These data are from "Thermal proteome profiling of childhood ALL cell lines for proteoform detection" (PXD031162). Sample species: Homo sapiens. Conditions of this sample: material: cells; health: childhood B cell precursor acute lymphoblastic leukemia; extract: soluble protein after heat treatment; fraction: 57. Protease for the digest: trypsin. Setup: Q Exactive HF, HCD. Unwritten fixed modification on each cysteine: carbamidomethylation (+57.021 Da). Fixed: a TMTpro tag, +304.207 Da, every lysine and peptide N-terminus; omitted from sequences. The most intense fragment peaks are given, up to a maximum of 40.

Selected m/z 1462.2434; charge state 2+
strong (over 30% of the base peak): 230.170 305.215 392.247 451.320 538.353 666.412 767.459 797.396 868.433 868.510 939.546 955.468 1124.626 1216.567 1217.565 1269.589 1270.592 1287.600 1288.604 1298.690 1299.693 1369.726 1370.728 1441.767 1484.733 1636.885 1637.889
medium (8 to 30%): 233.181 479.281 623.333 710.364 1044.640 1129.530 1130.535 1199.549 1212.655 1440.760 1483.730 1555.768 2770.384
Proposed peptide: SSGSSSASSSSAPVAASSGQATTQSK, confident, 99%
Precursor mass error: +2.0 ppm; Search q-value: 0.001; Observed mass: 2922.472 Da; Order not shown by the fragments: G3-S4, P13-V14, G19-Q20
What each peak is:
* 451.320 = y1+
* 538.353 = y2+
* 666.412 = y3+
* 767.459 = y4+
* 868.510 = y5+
* 939.546 = y6+
* 1124.626 = y8+
* 1298.690 = y10+
* 1369.726 = y11+
* 1440.760 = y12+
* 1636.885 = y14+
* 392.247 = b1+
* 479.281 = b2+
* 623.333 = b4+
* 710.364 = b5+
* 797.396 = b6+
* 868.433 = b7+
* 955.468 = b8+
* 1129.530 = b10+
* 1216.567 = b11+
* 1287.600 = b12+
* 1483.730 = b14+
* 1269.589 = b12-H2O+
* 305.215 = cleaved tag
* 1130.535 = b10+ iso1
* 1217.565 = b11+ iso1
* 1270.592 = b12-H2O+ iso1
* 1288.604 = b12+ iso1
* 1370.728 = y11+ iso1
* 1441.767 = y12+ iso1
* 1484.733 = b14+ iso1